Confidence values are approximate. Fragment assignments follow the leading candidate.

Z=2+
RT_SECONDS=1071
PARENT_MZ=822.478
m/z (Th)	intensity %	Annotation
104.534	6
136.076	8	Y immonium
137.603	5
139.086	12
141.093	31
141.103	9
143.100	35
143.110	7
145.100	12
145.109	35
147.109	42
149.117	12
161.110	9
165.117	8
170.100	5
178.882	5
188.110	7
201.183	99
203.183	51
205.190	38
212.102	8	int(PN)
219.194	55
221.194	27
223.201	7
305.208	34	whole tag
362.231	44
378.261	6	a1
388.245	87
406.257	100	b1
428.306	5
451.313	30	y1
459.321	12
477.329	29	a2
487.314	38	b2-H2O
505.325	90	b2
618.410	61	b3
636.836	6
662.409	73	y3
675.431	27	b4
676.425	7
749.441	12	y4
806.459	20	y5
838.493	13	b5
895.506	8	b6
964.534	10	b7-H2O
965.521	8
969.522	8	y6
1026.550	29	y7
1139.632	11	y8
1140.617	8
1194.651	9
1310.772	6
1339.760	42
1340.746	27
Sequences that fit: {"(itraq8)-TVIGYGSPNK(itraq8)": "99%"}
Molecular formula: C60[13C]14H122N18[15N]2O21
Backbone bonds with an ion: 8 of 9
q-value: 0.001
Measured neutral mass: 1642.941 Da

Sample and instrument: The sample was sourced from Prorocentrum donghaiense. Sample details: material: cells; medium: K medium in filtered seawater (30 psu); itraq mix: 19, 22, 25 and 28 °C, two biological replicates each. The digestion used trypsin. For these measurements the instrument was Q Exactive and fragmentation was done by HCD.